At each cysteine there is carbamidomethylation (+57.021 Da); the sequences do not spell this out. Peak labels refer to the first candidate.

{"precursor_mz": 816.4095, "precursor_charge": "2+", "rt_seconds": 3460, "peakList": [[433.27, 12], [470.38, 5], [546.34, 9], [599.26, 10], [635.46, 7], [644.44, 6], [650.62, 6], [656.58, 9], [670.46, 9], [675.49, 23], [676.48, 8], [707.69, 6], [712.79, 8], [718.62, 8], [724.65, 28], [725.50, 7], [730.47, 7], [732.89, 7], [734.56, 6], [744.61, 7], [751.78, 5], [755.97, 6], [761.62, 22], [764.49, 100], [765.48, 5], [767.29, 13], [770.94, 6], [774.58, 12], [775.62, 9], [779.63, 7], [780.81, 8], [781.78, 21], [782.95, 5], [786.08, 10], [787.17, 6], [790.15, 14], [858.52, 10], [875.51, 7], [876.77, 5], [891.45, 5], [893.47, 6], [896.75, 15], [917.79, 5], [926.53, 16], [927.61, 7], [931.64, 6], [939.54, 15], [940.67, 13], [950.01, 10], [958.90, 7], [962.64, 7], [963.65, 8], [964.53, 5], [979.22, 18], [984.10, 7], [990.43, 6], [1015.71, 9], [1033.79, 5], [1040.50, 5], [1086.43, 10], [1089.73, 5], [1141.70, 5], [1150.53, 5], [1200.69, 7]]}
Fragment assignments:
433.27 → y3 +EER
546.34 → y4 +I
675.49 → y5 +E
774.58 → y6 +V
875.51 → y7 +T
962.64 → y8 +S
470.38 → b4
599.26 → b5 +E
670.46 → b6 +A
858.52 → b8 +ST
1086.43 → b10 +VE
939.54 → b9-H2O
676.48 → y5 iso1
Likeliest peptide: (fo)-TVQIEASTVEIEER
Estimated probability: 85%
Other candidates: T(fo)VQIEASTVEIEER - 5%
These differ only in where the modification sits.
Theoretical neutral mass: 1630.8050 Da
Explained intensity: 21%
Bonds covered: 8 of 13
Order not fixed by the main ion series: T1-I4, E12-R14

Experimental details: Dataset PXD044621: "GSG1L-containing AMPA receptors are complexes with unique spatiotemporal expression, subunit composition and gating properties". Taxonomy: Rattus norvegicus. The study characterises AMPA receptor complexes containing the auxiliary subunit GSG1L in rat brain. GSG1L-containing complexes were affinity purified from solubilized brain membranes of wild-type rats with three anti-GSG1L antibodies, with GSG1L knockout brain as negative control, and co-purified proteins were quantified by LC-MS/MS. Affinity purification from solubilized rat brain membranes; SDS-PAGE, silver stain, lanes cut in two, in-gel trypsin digestion; nano-LC C18 reversed phase, Orbitrap Elite, positive ESI, CID top-10 data-dependent acquisition. The proteins were cleaved with trypsin. Acquisition instrument: LTQ Orbitrap Elite. Fragment tolerance: 0.5 m/z.